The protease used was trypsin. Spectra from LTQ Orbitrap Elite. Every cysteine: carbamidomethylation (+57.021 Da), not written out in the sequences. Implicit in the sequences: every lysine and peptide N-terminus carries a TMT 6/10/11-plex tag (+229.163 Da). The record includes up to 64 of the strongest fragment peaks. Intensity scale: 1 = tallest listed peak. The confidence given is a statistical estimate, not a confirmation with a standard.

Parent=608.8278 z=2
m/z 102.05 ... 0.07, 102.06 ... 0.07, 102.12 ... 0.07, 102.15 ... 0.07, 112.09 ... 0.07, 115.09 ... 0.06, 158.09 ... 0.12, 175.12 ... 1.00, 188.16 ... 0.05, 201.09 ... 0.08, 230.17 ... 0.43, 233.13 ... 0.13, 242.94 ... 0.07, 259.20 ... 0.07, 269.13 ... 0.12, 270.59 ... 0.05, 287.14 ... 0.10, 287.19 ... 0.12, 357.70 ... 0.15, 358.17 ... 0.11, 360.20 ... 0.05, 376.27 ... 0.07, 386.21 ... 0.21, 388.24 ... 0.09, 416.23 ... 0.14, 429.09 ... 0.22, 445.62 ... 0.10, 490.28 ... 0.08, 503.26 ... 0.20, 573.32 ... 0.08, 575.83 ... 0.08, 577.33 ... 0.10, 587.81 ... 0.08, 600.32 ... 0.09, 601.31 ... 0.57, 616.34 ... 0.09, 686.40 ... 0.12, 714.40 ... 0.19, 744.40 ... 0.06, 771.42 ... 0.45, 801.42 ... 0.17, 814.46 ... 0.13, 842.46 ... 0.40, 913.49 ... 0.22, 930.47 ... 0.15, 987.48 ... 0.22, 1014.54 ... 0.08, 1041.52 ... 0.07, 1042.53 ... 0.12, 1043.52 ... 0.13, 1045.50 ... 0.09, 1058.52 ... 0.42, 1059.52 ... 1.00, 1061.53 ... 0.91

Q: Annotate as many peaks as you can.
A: 102.06 = imm. E, 112.09 = imm. R-NH3, 158.09 = y1-NH3, 175.12 = y1, 201.09 = int(AE), 230.17 = whole tag, 259.20 = a1, 287.14 = y2-NH3, 287.19 = b1, 358.17 = y3-NH3, 388.24 = a2, 416.23 = b2, 503.26 = y5, 573.32 = a4, 600.32 = parent-NH3++, 601.31 = b4, 616.34 = y6, 686.40 = a5, 714.40 = b5, 744.40 = y7, 771.42 = b6, 801.42 = y8, 814.46 = a7, 842.46 = b7, 913.49 = b8, 930.47 = y9

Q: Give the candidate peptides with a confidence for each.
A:
1. GEGQLGAAER (near certain, 99%)